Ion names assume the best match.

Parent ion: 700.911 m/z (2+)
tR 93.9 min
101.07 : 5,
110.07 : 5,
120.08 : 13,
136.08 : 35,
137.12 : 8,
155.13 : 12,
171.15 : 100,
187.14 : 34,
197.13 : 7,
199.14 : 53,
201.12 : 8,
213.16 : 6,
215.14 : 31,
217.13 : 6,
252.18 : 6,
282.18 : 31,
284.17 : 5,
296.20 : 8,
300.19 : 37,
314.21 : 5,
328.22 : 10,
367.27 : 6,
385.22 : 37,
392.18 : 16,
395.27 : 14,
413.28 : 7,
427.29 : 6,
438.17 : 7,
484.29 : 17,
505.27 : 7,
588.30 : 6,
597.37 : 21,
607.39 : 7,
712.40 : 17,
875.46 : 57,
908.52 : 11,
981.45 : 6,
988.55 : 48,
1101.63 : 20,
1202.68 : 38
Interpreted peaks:
- y1 +K[+8.0142], 155.13
- y2 +E, 284.17
- y3 +T, 385.22
- y4 +V, 484.29
- y5 +L, 597.37
- y6 +D, 712.40
- y7 +Y, 875.46
- y8 +L, 988.55
- y9 +L, 1101.63
- y10 +T, 1202.68
- b2 +VV, 199.14
- b3 +T, 300.19
- b4 +L, 413.28
- y1-18, 137.12
- b3-18, 282.18
- b4-18, 395.27
- a2, 171.15
- int TL-28, 187.14
- int TL-18, 197.13
- int VT, 201.12
- int LV, 213.16
- int TL, 215.14
- int VTL-18, 296.20
- int VTL, 314.21
- int TLL, 328.22
- int LYD, 392.18
- int VTLL, 427.29
- int LLYD, 505.27
- Y immonium, 136.08
Top hit: VVTLLYDLVTEK[+8.0142]
Est. probability: 99%
Alternatives: none
Elemental formula: C59[13C]6H109N11[15N]2O20
Cleavages seen: 10 of 11
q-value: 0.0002
From protein: Nucleotide exchange factor SIL1 (SIL1, Q9H173)
Protein positions: 332-343
Neutral mass: 1399.807 Da
Residues the ladder does not order: none

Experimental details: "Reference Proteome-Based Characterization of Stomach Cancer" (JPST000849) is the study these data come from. Source organism: Homo sapiens. Conditions of this sample: strain: SNU-16; material: cells; health: stomach cancer; fraction: fraction 6. Proteolysis was carried out with trypsin. Acquired on Q Exactive with HCD.